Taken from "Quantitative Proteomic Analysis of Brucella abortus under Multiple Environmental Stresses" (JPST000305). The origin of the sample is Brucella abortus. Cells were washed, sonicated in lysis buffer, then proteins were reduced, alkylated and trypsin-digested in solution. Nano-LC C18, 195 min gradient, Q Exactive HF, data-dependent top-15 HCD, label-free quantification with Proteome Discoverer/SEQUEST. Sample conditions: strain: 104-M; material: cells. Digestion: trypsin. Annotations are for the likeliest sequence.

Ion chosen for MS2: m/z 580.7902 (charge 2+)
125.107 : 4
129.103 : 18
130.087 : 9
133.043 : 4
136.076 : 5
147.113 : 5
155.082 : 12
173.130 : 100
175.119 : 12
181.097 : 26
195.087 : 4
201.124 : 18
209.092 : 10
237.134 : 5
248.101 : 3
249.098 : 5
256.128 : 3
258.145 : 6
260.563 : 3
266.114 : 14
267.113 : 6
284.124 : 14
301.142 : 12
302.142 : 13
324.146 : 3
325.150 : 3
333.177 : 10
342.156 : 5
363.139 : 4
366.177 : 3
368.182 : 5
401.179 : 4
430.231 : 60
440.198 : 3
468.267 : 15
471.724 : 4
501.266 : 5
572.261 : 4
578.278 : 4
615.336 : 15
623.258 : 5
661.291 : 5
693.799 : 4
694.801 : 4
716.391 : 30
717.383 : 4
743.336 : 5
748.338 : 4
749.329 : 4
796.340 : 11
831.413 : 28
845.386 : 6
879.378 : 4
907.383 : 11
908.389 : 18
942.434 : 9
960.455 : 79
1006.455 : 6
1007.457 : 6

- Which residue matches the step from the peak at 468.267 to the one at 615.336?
  They sit 147.069 apart, and that matches phenylalanine (F) (residue mass 147.068).

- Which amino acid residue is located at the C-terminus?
  Arginine, written R.

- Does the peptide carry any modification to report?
  Modifications to report: none.

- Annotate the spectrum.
  y1 (175.12); y4 (468.27); y5 (615.34); y6 (716.39); y7 (831.41); y8 (960.46); b2 (201.12); y8-18 (942.43); y8-18^2+ (471.72); a2 (173.13); int(GH) (195.09); int(HV) (237.13); int(FGH) (342.16)

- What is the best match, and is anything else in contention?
  1) TVEDTFGHVR (confidence 99%)

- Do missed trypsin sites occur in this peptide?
  Missed sites: 0.